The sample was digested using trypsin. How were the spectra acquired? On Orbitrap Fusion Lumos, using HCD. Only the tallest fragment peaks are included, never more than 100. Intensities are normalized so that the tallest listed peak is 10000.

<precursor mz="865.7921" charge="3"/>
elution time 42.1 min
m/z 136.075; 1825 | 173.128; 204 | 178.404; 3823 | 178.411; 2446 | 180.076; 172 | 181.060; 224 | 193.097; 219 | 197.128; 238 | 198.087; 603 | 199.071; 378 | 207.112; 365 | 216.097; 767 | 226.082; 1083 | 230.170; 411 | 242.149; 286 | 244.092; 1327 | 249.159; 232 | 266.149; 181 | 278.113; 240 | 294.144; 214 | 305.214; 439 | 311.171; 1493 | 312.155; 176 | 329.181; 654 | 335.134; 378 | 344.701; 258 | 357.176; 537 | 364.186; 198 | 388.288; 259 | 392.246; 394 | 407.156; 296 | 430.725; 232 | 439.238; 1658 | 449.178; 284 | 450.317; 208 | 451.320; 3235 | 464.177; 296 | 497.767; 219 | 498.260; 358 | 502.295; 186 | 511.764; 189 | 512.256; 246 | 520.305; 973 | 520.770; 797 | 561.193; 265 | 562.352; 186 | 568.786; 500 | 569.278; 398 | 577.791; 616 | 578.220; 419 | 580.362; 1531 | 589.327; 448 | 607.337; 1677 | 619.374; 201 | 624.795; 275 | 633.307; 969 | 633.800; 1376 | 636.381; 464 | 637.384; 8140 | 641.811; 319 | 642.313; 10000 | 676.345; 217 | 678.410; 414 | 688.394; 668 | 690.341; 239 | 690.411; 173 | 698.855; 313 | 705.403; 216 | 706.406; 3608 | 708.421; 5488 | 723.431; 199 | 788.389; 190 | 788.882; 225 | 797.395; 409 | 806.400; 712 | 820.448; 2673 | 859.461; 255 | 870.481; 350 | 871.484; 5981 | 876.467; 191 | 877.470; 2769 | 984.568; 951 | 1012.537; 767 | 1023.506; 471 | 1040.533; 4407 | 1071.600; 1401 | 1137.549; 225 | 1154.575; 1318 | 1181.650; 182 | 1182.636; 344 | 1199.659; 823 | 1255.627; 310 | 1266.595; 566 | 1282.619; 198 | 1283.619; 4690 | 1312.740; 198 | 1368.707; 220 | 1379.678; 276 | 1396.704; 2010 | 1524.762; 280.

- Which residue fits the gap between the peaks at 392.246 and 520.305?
  The gap comes to 128.059. The residue that fits is glutamine (Q), residue mass 128.059.

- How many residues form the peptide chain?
  18 amino acid residues.

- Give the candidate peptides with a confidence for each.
  (tmtpro)-SQSVNGYNEIQSLYAGEK(tmtpro) [0.99]

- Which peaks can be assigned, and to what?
  * 136.08 = imm. Y
* 198.09 = QS-H2O internal
* 216.10 = QS internal
* 226.08 = NE-H2O internal
* 242.15 = IQ internal
* 244.09 = NE internal
* 278.11 = YN internal
* 305.21 = tag ion
* 311.17 = IQS-H2O internal
* 329.18 = IQS internal
* 335.13 = NGY internal
* 357.18 = NEI internal
* 364.19 = SLY internal
* 392.25 = b1
* 407.16 = YNE internal
* 449.18 = NGYN internal
* 451.32 = y1
* 464.18 = GYNE internal
* 502.30 = b2-H2O
* 520.31 = b2
* 562.35 = y2-H2O
* 580.36 = y2
* 589.33 = b3-H2O
* 607.34 = b3
* 619.37 = y3-H2O
* 637.38 = y3
* 678.41 = a4
* 688.39 = b4-H2O
* 690.41 = y4-H2O
* 706.41 = b4
* 708.42 = y4
* 820.45 = b5
* 859.46 = b6-H2O
* 871.48 = y5
* 877.47 = b6
* 984.57 = y6
* 1012.54 = a7
* 1023.51 = b7-NH3
* 1040.53 = b7
* 1071.60 = y7
* 1137.55 = b8-NH3
* 1154.58 = b8
* 1181.65 = y8-H2O
* 1182.64 = y8-NH3
* 1199.66 = y8
* 1255.63 = a9
* 1266.60 = b9-NH3
* 1283.62 = b9
* 1312.74 = y9
* 1368.71 = a10
* 1379.68 = b10-NH3
* 1396.70 = b10
* 1524.76 = b11

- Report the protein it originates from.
  Centrosomal protein of 152 kDa (CEP152, O94986), residues 83 to 100.

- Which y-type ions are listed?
  y1, y2, y3, y4, y5, y6, y7, y8 and y9.

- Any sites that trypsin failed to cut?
  No, none.

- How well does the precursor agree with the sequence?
  The computed m/z is 865.7897; the error is therefore +2.7 ppm.